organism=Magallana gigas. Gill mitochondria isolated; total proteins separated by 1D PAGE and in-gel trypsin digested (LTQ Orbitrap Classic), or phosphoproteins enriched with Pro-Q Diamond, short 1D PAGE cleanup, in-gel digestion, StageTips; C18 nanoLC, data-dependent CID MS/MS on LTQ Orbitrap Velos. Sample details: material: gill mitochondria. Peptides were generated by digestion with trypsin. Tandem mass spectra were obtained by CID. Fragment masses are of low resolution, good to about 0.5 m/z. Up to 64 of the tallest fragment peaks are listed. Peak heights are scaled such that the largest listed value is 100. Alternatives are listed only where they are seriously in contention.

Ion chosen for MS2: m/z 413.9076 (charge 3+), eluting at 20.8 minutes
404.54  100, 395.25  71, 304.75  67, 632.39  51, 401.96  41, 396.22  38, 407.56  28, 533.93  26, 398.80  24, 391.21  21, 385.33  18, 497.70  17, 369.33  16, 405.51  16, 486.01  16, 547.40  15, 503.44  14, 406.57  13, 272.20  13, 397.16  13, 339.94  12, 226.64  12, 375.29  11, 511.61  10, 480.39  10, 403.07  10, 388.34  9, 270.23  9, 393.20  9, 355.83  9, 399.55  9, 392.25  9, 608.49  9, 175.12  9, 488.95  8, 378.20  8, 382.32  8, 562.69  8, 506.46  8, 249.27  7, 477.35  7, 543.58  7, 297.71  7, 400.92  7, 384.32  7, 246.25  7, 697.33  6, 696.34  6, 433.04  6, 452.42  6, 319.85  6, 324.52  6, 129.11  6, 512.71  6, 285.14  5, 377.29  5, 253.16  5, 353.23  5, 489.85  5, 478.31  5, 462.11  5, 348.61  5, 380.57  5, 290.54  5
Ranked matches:
1. LRPLQEQEVK, probability 99%
Calculated mass: 1238.6983 Da; Error: +2.2 ppm; Explained intensity: 27%; Measured neutral mass: 1238.701 Da
Ion assignments: 304.75 b5++, 632.39 y5, 497.70 b8++, 369.33 b6++, 486.01 y8++, 547.40 b9++, 503.44 y4, 375.29 y3, 480.39 b4, 270.23 b2, 608.49 b5, 488.95 b8-H2O++, 246.25 y2, 129.11 y1-H2O